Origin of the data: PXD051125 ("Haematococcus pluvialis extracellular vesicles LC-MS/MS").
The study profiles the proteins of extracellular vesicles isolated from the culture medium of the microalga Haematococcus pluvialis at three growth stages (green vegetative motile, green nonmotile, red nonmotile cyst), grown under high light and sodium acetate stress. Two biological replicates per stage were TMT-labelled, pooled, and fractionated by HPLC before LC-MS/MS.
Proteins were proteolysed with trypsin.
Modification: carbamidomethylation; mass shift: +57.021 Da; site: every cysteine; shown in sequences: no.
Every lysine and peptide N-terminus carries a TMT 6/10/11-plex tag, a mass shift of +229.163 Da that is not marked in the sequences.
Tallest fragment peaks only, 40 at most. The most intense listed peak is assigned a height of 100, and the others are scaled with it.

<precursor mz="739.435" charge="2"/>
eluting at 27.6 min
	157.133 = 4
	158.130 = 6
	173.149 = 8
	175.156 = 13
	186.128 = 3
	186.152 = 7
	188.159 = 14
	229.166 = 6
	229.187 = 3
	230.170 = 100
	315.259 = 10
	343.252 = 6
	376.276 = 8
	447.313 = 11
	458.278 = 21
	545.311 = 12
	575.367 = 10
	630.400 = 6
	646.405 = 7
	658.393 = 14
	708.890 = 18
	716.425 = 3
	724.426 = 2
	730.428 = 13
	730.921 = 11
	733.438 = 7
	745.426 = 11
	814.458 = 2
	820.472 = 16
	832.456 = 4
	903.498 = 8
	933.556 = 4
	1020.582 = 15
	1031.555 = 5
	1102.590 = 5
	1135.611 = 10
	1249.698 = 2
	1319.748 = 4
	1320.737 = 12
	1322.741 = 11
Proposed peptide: IDSLSSAQAK
Probability: 0.99
Backbone bonds with an ion: 9 of 9 | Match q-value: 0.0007 | Neutral mass: 1476.855 Da
Peaks accounted for:
	157.133 = 4 = ?
	158.130 = 6 = ?
	173.149 = 8 = ?
	175.156 = 13 = ?
	186.128 = 3 = ?
	186.152 = 7 = ?
	188.159 = 14 = ?
	229.166 = 6 = ?
	229.187 = 3 = ?
	230.170 = 100 = whole tag
	315.259 = 10 = a1
	343.252 = 6 = b1
	376.276 = 8 = y1
	447.313 = 11 = y2
	458.278 = 21 = b2
	545.311 = 12 = b3
	575.367 = 10 = y3
	630.400 = 6 = a4
	646.405 = 7 = y4
	658.393 = 14 = b4
	708.890 = 18 = ?
	716.425 = 3 = ?
	724.426 = 2 = ?
	730.428 = 13 = prec-H2O++
	730.921 = 11 = prec-NH3++
	733.438 = 7 = y5
	745.426 = 11 = b5
	814.458 = 2 = b6-H2O
	820.472 = 16 = y6
	832.456 = 4 = b6
	903.498 = 8 = b7
	933.556 = 4 = y7
	1020.582 = 15 = y8
	1031.555 = 5 = b8
	1102.590 = 5 = b9
	1135.611 = 10 = y9
	1249.698 = 2 = ?
	1319.748 = 4 = ?
	1320.737 = 12 = ?
	1322.741 = 11 = ?